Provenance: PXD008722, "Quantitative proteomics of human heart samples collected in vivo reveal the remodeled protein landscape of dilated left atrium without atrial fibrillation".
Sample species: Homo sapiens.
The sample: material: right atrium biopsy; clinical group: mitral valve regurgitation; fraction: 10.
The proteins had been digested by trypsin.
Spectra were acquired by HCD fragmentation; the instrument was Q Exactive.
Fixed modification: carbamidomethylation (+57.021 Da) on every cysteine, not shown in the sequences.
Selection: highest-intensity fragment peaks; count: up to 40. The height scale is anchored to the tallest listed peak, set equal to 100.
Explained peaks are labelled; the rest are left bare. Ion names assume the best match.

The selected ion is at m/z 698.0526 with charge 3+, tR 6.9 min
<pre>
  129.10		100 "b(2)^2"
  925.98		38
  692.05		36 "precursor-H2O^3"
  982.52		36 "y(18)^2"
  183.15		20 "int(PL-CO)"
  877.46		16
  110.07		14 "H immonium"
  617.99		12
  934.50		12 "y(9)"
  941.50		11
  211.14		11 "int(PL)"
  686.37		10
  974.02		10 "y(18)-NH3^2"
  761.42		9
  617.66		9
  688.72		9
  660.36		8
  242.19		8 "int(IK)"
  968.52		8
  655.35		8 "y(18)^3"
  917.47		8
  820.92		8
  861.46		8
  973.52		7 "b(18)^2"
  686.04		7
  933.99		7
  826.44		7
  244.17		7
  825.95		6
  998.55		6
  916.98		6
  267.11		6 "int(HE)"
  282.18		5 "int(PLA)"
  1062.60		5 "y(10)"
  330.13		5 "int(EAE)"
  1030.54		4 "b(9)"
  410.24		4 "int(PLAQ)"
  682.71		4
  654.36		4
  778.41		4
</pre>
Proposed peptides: {"KKGHHEAEIKPLAQSHAT[Dehydrated]K": "15%", "KKGHHEAELKPLAQSHAT[Dehydrated]K": "10%", "KKGHHEAEIKPLAQS[Dehydrated]HATK": "10%"}
Observed mass: 2091.136 Da